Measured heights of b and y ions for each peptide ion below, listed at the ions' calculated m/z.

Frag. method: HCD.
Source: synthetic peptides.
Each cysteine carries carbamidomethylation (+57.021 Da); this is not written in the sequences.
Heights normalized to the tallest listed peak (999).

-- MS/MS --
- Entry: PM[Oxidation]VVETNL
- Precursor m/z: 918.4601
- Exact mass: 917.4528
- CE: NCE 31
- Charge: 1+
m/z	INTENSITY	Ion
245.095	929	b2
344.164	999	b3
347.193	50	y3
443.232	559	b4
572.275	250	b5
673.323	80	b6
787.365	100	b7

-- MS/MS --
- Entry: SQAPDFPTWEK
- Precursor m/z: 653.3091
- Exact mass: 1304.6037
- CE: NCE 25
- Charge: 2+
m/z	INTENSITY	Ion
147.113	20	y1
216.098	979	b2
276.155	20	y2
287.135	639	b3
462.235	20	y3
510.245	280	y8(2+)
545.764	270	y9(2+)
646.283	20	b6
660.335	140	y5
807.404	110	y6
922.430	60	y7
1019.483	999	y8
1090.520	450	y9

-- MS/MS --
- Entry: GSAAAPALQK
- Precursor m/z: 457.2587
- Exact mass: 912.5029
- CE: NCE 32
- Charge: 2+
m/z	INTENSITY	Ion
145.061	110	b2
147.113	50	y1
216.098	210	b3
275.171	150	y2
278.676	180	y5(2+)
287.135	150	b4
314.195	50	y6(2+)
358.172	40	b5
388.255	160	y3
459.293	80	y4
556.345	999	y5
627.382	490	y6
698.420	350	y7
769.457	120	y8

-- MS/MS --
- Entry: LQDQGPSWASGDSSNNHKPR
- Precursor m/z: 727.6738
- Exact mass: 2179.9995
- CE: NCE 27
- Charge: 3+
m/z	INTENSITY	Ion
242.150	200	b2
272.172	50	y2
357.177	40	b3
400.267	20	y3
470.241	30	y8(2+)
485.235	30	b4
542.257	20	b5
556.266	20	y10(2+)
599.782	40	y11(2+)
635.300	80	y12(2+)
728.340	999	y13(2+)
771.856	20	y14(2+)
820.382	180	y15(2+)
848.893	300	y16(2+)
912.922	90	y17(2+)
939.476	20	y8
970.436	539	y18(2+)
1034.465	10	y19(2+)
1198.556	30	y11
1269.593	20	y12

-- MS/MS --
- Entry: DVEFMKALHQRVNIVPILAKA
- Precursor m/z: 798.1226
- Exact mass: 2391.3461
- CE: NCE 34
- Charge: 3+
m/z	INTENSITY	Ion
215.103	519	b2
218.150	999	y2
289.187	390	y3
344.145	679	b3
402.271	140	y4
491.214	280	b4
612.408	150	y6
622.254	50	b5
661.419	10	y12(2+)
678.348	50	b11(2+)
711.476	10	y7
727.882	30	b12(2+)
729.949	40	y13(2+)
750.349	10	b6
784.904	380	b13(2+)
786.491	30	y14(2+)
821.386	80	b7
822.009	80	y15(2+)
841.446	440	b14(2+)
886.057	70	y16(2+)
890.980	759	b15(2+)
934.470	40	b8
939.506	170	b16(2+)
951.577	60	y17(2+)
996.048	290	b17(2+)
1025.111	50	y18(2+)
1052.590	150	b18(2+)
1071.529	20	b9
1088.109	140	b19(2+)
1089.633	40	y19(2+)

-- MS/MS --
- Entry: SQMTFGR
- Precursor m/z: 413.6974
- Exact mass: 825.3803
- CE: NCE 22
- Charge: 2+
m/z	INTENSITY	Ion
216.098	569	b2
232.140	40	y2
306.152	10	y5(2+)
347.138	50	b3
370.181	30	y6(2+)
379.209	90	y3
448.186	10	b4
480.257	330	y4
611.297	999	y5

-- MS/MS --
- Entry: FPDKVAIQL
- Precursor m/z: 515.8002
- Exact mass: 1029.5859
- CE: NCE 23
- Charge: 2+
m/z	INTENSITY	Ion
132.102	160	y1
245.128	120	b2
260.160	320	y2
360.155	20	b3
373.245	50	y3
386.224	100	b7(2+)
442.266	999	y8(2+)
444.282	20	y4
450.253	999	b8(2+)
488.250	30	b4
587.319	70	b5
658.356	140	b6
671.445	20	y6
771.440	599	b7
786.472	290	y7
883.525	210	y8
899.499	250	b8

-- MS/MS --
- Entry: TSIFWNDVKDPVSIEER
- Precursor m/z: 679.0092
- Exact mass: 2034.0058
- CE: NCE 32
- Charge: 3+
m/z	INTENSITY	Ion
175.119	120	y1
189.087	360	b2
302.171	140	b3
304.162	230	y2
415.224	70	y7(2+)
433.204	110	y3
449.239	30	b4
472.738	10	y8(2+)
536.785	70	y9(2+)
546.288	80	y4
586.320	70	y10(2+)
633.320	529	y5
635.319	60	b5
643.833	60	y11(2+)
700.854	250	y12(2+)
701.854	60	b12(2+)
732.389	80	y6
793.894	400	y13(2+)
829.441	999	y7
864.389	10	b7
867.428	529	y14(2+)
923.970	170	y15(2+)
944.468	380	y8
967.486	50	y16(2+)
1072.563	260	y9
1171.632	80	y10
1206.579	30	b10
1286.659	60	y11
1400.702	60	y12
1402.700	20	b12

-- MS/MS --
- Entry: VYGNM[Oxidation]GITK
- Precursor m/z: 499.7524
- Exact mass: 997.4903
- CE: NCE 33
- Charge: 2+
m/z	INTENSITY	Ion
147.113	320	y1
248.160	180	y2
263.139	120	b2
418.266	100	y4
450.218	110	y8(2+)
565.301	90	y5
679.344	120	y6
736.366	999	y7
899.429	380	y8

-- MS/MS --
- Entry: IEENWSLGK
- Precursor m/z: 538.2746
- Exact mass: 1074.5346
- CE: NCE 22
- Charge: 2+
m/z	INTENSITY	Ion
147.113	30	y1
204.134	180	y2
243.134	999	b2
317.218	60	y3
372.177	90	b3
404.250	140	y4
417.211	20	y7(2+)
481.733	60	y8(2+)
486.219	40	b4
590.330	90	y5
672.299	30	b5
704.373	160	y6
759.331	10	b6
833.415	929	y7
872.415	20	b7
962.458	360	y8

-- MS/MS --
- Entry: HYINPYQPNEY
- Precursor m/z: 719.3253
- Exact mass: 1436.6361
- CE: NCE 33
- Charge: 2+
m/z	INTENSITY	Ion
182.081	190	y1
301.130	519	b2
414.214	240	b3
425.167	110	y3
522.219	759	y4
528.257	999	b4
625.309	60	b5
650.278	40	y5
788.373	280	b6
916.431	709	b7
1127.527	40	b9

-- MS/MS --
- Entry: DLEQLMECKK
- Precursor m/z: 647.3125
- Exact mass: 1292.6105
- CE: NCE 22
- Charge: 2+
m/z	INTENSITY	Ion
147.113	320	y1
229.118	689	b2
275.208	110	y2
358.161	450	b3
435.238	430	y3
468.736	420	y7(2+)
486.219	410	b4
533.257	999	y8(2+)
564.281	390	y4
589.799	839	y9(2+)
599.304	480	b5
695.321	989	y5
730.344	160	b6
808.406	739	y6
859.387	190	b7
936.464	599	y7
1019.417	70	b8
1065.507	410	y8
1147.512	90	b9

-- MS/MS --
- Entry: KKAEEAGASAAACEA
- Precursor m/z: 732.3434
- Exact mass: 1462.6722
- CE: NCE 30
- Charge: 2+
m/z	INTENSITY	Ion
219.098	140	y2
257.197	40	b2
328.234	50	b3
379.128	809	y3
436.727	40	b9(2+)
450.165	150	y4
457.277	70	b4
472.246	200	b10(2+)
507.764	390	b11(2+)
521.202	80	y5
543.283	480	b12(2+)
586.320	130	b5
592.240	40	y6
623.298	470	b13(2+)
657.357	190	b6
687.820	599	b14(2+)
714.378	90	b7
785.415	290	b8
807.330	30	y9
872.447	130	b9
878.367	30	y10
943.484	350	b10
1014.521	609	b11
1085.559	999	b12
1245.589	250	b13